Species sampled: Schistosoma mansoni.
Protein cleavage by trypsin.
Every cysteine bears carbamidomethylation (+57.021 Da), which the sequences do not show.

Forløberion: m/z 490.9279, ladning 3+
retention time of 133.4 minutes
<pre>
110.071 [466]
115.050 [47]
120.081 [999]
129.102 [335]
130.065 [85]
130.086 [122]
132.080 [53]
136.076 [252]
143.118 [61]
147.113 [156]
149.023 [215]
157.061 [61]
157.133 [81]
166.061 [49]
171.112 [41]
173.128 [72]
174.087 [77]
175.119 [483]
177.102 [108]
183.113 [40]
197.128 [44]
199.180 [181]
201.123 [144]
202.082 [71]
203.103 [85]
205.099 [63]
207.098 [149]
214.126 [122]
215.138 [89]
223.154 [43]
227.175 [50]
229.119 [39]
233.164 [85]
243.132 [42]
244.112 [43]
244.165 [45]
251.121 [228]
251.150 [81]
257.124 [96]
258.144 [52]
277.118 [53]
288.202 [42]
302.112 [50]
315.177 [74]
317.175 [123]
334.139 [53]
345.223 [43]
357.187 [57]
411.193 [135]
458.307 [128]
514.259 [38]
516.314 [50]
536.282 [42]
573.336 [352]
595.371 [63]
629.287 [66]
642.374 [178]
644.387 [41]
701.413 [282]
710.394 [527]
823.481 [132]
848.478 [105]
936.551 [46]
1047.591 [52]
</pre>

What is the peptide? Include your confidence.
NSGFEIIHGLLDR
P(correct): 99%

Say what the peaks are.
{"immonium H": 110.071, "immonium F": 120.081, "a2": 174.087, "y1": 175.119, "b2": 202.082, "GFE internal": 334.139, "y4": 516.314, "y5": 573.336, "y6": 710.394, "y7": 823.481, "y9-H2O": 1047.591}

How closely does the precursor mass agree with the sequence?
Computed m/z 490.9282, giving -0.5 ppm error.

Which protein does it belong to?
Phenylalanine--tRNA ligase beta subunit (A0A3Q0KJB0), residues 521 to 533.